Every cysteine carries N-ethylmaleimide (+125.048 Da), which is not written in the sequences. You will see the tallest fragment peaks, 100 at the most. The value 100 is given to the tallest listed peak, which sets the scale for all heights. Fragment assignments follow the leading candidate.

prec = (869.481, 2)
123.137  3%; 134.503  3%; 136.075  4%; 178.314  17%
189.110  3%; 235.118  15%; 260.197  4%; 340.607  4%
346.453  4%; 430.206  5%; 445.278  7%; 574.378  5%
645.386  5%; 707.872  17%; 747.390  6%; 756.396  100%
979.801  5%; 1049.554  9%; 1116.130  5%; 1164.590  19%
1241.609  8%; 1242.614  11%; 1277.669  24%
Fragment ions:
y2 260.197
y4 445.278
y6 645.386
y10 1049.554
y11 1164.590
y12 1277.669
y13^2 707.872
y14^2 756.396
b5 574.378
y14-H2O^2 747.390
int. PH 235.118
ID: LLPHIDATTMTVGQLK
How sure: very high, 99%
Modified residues: none
Molecular formula: C77H132N20O23S
Bonds covered: 8 of 15
Observed mass: 1736.947 Da
Cleavage: one end was not made by the enzyme

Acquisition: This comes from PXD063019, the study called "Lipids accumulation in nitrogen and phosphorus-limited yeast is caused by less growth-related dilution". The study's record names Yarrowia lipolytica and Rhodotorula toruloides. Sample conditions: strain: IFO0880; material: cells; method: label-free data-dependent acquisition, Orbitrap Fusion Lumos. Digest: trypsin. Method used for fragmentation: HCD.